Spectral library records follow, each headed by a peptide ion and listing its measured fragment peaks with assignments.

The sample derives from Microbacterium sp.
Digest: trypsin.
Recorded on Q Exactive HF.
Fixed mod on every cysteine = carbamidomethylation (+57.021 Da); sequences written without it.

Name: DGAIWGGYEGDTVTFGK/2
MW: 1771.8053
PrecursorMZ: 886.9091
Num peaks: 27
129.103 18 y_1-H2O
130.066 7
130.087 7 y_1-NH3
131.486 6
136.076 33 imm. Y
159.092 23 imm. W
171.113 6
173.056 39 b_2
175.120 6
199.072 6
204.135 6 y_2
213.374 6
216.098 25 a_3
244.093 100 b_3
329.186 21 a_4
357.177 8 b_4
385.155 6
392.181 10
452.252 18 y_4
543.257 6 b_5
824.420 11 y_8
953.460 6 y_9
1018.514 8
1116.523 8 y_10
1173.547 11 y_11
1230.569 45 y_12
1416.641 32 y_13
Certainty: almost certain, 99%

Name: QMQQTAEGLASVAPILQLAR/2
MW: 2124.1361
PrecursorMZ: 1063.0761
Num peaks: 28
173.129 17
175.119 24 y_1
213.088 5
213.160 6
243.080 6 b_2-NH3
257.125 8 internal QQ
328.114 7
371.143 5 b_3-NH3
388.168 6 b_3
542.212 11
653.268 6
770.326 8
810.515 31 y_7
881.560 31 y_8
912.528 100
980.631 10 y_9
983.565 27
999.490 9
1054.610 31
1055.595 18
1067.659 29 y_10
1138.687 39 y_11
1251.771 6 y_12
1269.710 7
1308.813 37 y_13
1437.845 21 y_14
1508.884 28 y_15
1609.936 10 y_16
Certainty: almost certain, 99%

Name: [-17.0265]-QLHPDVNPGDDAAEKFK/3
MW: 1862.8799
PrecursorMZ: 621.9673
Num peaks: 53
129.092 4
129.102 81 y_1-H2O
130.087 17 y_1-NH3
147.112 27 y_1
155.081 12 internal PG
159.077 4 internal DA-CO
159.113 3
167.082 3
175.119 5
185.092 4 internal PD-CO
187.072 4 internal DA
187.107 3
200.140 3
201.086 4 internal AE
213.088 19 internal PD
228.134 3
235.119 4 internal HP
240.134 16 internal EK-H2O
258.109 4 internal DAA
258.142 4 internal EK
270.108 49 internal PGD
276.169 4 y_2-H2O
294.179 24 y_2
301.148 3
312.154 10 internal PDV
334.186 25 a_3
362.182 79 b_3
367.125 3
385.137 37 internal PGDD
400.221 3 internal AAEK
422.276 14 y_3
426.199 21 internal PDVN
456.173 4 internal PGDDA
476.255 5
551.317 15 y_4
563.251 3
574.261 37 b_5
645.338 15 a_6
673.331 37 b_6
693.394 18 y_6
717.341 4
742.356 9
759.375 11 a_7
787.373 100 b_7
808.417 25 y_7
830.428 4
923.449 23 y_8
931.429 3
962.466 3 y_9-H2O
980.461 22 y_9
1044.593 3
1077.511 16 y_10
1171.483 3 b_11
Certainty: almost certain, 99%